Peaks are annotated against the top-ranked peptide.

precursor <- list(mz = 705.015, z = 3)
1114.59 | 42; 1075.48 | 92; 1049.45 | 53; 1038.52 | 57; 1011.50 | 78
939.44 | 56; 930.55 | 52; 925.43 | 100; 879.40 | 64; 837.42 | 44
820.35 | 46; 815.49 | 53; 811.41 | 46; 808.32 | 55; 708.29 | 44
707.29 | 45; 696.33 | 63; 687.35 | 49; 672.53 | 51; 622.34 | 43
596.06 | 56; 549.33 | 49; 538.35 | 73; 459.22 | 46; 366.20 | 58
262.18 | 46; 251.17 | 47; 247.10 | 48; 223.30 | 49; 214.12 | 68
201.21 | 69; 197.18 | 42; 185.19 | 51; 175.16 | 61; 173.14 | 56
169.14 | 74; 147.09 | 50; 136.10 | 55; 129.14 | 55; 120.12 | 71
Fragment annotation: y1 +R at 175.16 | y3 +M[Oxidation]H at 459.22 | y4 +Y at 622.34 | y6 +GE at 808.32 | y7 +A at 879.40 | y9 +PV at 1075.48 | y9++ at 538.35 | b2 +HI at 251.17 | b5 +LAN at 549.33 | b6 +F at 696.33 | b7 +D at 811.41 | b8 +N at 925.43 | b9 +L at 1038.52 | immonium F at 120.12 | immonium Y at 136.10
Candidates:
* HILANFDNLPVAGEYM[Oxidation]HR (0.99)
Mods: oxidation on M16
Formula: C94H141N27O27S
Monoisotopic mass: 2112.0211 Da
Explained intensity: 41%
Order taken from the database: H1-I2, L3-N5, P10-V11, G13-E14, M16-H17

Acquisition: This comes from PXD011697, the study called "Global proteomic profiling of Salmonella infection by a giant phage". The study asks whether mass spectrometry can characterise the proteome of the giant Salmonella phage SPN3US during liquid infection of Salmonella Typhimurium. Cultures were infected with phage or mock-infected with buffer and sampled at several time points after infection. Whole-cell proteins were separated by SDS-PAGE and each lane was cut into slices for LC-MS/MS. The sample was digested using trypsin. These spectra were measured on Orbitrap Fusion Lumos. Fragment m/z values are accurate only to about 0.5.